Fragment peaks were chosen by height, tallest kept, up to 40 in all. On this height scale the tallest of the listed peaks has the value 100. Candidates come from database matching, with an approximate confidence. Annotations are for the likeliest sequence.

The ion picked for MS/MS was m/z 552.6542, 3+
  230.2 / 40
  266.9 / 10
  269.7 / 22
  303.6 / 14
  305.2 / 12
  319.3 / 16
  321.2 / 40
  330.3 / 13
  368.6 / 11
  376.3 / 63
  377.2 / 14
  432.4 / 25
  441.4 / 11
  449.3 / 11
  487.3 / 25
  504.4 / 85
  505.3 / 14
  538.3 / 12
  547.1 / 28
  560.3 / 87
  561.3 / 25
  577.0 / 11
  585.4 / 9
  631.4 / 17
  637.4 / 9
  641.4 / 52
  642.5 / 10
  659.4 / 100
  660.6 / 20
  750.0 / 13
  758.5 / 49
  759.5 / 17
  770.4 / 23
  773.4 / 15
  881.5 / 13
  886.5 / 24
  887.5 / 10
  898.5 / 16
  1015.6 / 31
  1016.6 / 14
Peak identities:
y1 +K[+229.1629] 376.3
y2 +Q 504.4
y3 +H 641.4
y3^2+ 321.2
y4 +E 770.4
y5 +Q 898.5
b2 +[+229.1629]-TT 432.4
b3 +Q 560.3
b4 +V 659.4
b4^2+ 330.3
b5 +V 758.5
b6 +Q 886.5
b7 +E 1015.6
b8^2+ +H 577.0
y2-17 487.3
y5-17 881.5
a4 631.4
y1 isotope 377.2
y2 isotope 505.3
b3 isotope 561.3
y3 isotope 642.5
b5 isotope 759.5
b6 isotope 887.5
b7 isotope 1016.6
Peptide: [+229.1629]-TTQVVQEHQK[+229.1629] (near certain, 99%)
Chemical formula: C66[13C]8H124N18[15N]2O22
Calculated monoisotopic mass: 1654.9408 Da
Mass error: -0.0 ppm

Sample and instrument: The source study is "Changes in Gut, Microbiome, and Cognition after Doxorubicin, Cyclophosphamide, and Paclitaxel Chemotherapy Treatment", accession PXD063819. This one is from Mus musculus. The digesting enzyme was trypsin. The experiment used Orbitrap Eclipse as its mass spectrometer. MS2 resolution: low (0.5 m/z tolerance).